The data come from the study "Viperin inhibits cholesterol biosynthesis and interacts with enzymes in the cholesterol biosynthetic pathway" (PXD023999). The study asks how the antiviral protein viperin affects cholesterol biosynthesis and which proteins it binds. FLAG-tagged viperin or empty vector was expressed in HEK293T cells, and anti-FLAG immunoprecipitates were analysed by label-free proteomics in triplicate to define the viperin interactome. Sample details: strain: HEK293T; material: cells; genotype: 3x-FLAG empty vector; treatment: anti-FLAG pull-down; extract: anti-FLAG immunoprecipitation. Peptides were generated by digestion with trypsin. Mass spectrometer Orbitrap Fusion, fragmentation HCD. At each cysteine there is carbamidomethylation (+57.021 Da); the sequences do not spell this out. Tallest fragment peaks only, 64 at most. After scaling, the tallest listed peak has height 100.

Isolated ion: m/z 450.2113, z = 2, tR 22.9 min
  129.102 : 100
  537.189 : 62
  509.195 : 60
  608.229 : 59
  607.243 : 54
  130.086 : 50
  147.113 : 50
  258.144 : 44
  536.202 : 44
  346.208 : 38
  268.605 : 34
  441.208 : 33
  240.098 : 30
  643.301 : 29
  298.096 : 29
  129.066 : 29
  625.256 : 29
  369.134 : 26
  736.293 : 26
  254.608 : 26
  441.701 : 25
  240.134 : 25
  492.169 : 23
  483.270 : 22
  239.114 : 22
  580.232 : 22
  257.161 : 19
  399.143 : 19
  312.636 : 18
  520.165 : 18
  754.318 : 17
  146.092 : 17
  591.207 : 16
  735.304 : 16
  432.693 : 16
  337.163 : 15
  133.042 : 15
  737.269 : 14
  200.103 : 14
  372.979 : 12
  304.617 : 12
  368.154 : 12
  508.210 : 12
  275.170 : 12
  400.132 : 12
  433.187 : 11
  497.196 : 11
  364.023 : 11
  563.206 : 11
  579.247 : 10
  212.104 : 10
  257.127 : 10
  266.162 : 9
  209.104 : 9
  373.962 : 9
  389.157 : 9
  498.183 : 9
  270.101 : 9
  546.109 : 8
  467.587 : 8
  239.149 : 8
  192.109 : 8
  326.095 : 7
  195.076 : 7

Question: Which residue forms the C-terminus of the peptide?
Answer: K, lysine.

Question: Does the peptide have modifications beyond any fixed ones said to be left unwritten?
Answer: None.

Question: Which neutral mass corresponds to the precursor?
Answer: Subtract 1.00728 from the m/z and multiply the result by 2: 898.408 Da.

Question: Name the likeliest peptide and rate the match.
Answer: QQCHAQK
ID confidence: 99%
Could also be: -

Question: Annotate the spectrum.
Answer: 129.102 y1-18, 130.086 y1-17, 133.042 imm C(cam), 147.113 y1, 200.103 int AQ, 209.104 int HA, 239.114 b2-18, 240.098 b2-17, 257.127 b2, 257.161 y2-18, 258.144 y2-17, 268.605 b4-18^2, 270.101 int CH-28, 275.170 y2, 298.096 int CH, 304.617 b5-17^2, 337.163 int HAQ, 346.208 y3, 368.154 b6-18^2, 369.134 int CHA, 389.157 a3, 399.143 b3-18, 400.132 b3-17, 441.208 parent-18^2, 441.701 parent-17^2, 483.270 y4, 497.196 int QCHA, 536.202 b4-18, 537.189 b4-17, 607.243 b5-18, 608.229 b5-17, 625.256 b5, 643.301 y5, 735.304 b6-18, 736.293 b6-17, 754.318 y6-17

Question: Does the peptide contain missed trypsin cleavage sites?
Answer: There are none.

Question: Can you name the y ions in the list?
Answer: y1, y2, y3, y4 and y5.